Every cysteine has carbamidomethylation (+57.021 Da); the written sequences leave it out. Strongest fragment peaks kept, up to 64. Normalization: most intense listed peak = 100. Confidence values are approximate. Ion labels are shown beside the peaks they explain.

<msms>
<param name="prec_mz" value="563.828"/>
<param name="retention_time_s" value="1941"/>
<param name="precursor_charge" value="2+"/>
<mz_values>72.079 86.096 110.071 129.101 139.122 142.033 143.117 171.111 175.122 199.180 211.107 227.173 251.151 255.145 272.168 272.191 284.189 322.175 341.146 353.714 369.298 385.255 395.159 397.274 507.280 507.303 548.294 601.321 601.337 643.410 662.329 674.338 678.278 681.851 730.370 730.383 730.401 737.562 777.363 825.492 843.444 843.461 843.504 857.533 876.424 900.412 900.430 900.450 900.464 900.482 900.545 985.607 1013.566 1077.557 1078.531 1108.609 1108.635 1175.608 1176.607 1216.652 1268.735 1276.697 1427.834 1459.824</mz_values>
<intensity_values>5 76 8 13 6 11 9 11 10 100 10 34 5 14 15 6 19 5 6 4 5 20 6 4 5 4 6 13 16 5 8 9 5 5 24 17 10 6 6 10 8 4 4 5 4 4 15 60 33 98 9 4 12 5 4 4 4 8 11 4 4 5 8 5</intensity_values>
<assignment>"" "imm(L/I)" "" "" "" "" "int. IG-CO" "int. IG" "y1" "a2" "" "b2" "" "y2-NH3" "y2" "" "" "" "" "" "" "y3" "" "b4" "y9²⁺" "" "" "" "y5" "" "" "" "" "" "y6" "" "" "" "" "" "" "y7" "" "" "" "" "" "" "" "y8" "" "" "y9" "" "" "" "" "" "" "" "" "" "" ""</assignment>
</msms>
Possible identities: {"IIGLETDIPR": 0.99}
PTMs: none
Formula: C50H87N13O16
Matched intensity: 52%
Bonds covered: 8 of 9
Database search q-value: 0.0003
Protein's organism: Streptomyces globisporus
Order not fixed by the main ion series: T6-D7

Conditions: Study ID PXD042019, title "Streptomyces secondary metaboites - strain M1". The sample was prepared from Streptomyces globisporus. A Streptomyces globisporus isolate (strain M1) from the rhizosphere of a traditional medicinal plant was characterised as a source of antimicrobial secondary metabolites. Its intracellular proteome from mycelium of a three-day broth culture was profiled by a single label-free shotgun proteomics run. The sample: strain: M1 (rhizosphere isolate); material: mycelium (intracellular proteins); time: 3 days; extract: tryptic/Lys-C peptides of TCA-precipitated protein. Enzyme used for proteolysis: trypsin. Acquired on TripleTOF 5600.